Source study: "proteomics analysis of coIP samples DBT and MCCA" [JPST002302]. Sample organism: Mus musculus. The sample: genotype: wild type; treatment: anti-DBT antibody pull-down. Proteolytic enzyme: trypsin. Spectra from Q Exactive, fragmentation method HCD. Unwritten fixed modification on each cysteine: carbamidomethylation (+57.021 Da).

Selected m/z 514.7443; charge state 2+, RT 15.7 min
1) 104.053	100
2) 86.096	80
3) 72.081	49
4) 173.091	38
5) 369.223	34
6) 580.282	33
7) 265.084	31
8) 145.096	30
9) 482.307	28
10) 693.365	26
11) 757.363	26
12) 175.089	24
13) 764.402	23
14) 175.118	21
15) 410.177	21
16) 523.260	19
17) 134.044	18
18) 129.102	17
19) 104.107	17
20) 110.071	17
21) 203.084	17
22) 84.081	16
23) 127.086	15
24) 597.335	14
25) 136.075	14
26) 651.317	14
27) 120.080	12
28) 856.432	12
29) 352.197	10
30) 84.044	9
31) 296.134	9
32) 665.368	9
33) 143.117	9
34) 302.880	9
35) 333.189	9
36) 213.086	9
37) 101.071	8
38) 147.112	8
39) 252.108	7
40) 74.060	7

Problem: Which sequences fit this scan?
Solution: ASHNIGIAMD
P(correct): 99%

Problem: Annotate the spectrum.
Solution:
ion	m/z
Imm-L/I	86.096
Imm-M	104.053
Imm-H	110.071
y1	134.044
int AM-28	175.089
int AM	203.084
int HN	252.108
y2	265.084
b3	296.134
b4	410.177
b5	523.260
b6	580.282
a7	665.368
b7	693.365
b8	764.402